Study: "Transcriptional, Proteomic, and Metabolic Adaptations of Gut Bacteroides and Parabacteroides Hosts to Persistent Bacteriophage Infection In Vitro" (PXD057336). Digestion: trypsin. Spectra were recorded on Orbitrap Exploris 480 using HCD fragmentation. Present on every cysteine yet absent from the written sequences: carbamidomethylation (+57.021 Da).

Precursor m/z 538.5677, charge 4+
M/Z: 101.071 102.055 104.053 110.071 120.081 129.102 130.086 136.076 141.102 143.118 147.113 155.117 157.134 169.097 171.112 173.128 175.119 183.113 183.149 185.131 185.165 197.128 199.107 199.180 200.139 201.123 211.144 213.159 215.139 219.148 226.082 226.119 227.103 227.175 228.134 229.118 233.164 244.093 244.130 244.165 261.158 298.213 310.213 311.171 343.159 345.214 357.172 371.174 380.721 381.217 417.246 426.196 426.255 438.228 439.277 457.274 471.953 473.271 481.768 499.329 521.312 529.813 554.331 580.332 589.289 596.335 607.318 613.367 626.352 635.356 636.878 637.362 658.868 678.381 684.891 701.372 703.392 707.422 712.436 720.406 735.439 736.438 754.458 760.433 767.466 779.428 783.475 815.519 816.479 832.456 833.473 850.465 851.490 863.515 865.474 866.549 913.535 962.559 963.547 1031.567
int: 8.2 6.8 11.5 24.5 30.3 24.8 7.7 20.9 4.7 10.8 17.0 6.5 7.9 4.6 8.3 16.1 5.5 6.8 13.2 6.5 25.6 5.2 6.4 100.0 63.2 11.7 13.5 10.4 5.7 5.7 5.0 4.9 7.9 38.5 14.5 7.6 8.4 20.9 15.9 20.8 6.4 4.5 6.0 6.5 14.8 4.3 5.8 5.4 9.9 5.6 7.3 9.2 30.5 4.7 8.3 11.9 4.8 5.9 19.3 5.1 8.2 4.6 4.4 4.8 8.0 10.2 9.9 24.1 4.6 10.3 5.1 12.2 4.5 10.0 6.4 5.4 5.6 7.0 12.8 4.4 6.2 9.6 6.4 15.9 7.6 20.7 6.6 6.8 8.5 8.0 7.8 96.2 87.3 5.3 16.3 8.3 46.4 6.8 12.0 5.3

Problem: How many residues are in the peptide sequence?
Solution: It contains 20 residues.

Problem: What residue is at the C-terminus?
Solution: Lysine (K)

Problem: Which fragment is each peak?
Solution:
m/z 102.055: imm. E
m/z 129.102: y1-H2O
m/z 130.086: y1-NH3
m/z 147.113: y1
m/z 211.144: b2-NH3
m/z 457.274: y8 2+
m/z 499.329: b5
m/z 596.335: b6-NH3
m/z 613.367: b6
m/z 626.352: y11-H2O 2+
m/z 635.356: y11 2+
m/z 684.891: y12 2+
m/z 712.436: b7
m/z 720.406: y13 2+
m/z 760.433: b15 2+
m/z 783.475: b8
m/z 816.479: y7
m/z 913.535: y8

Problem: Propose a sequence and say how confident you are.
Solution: KVSLANVAVENIPALLDKEK
Confidence: 90%

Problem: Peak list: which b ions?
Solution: b5, b6, b7, b8 and b15.

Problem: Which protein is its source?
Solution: Carbohydrate-binding domain-containing protein (BILFYP9_04041, A0A6N2X0G1, Bacteroides intestinalis), residues 43 to 62 (other genes whose proteins hold it: 4).

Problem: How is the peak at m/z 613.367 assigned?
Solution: m/z 613.367 is identified as b6, representing the first 6 residues (KVSLAN), charge 1+.

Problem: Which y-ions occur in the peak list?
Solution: y1, y7, y8, y11, y12 and y13.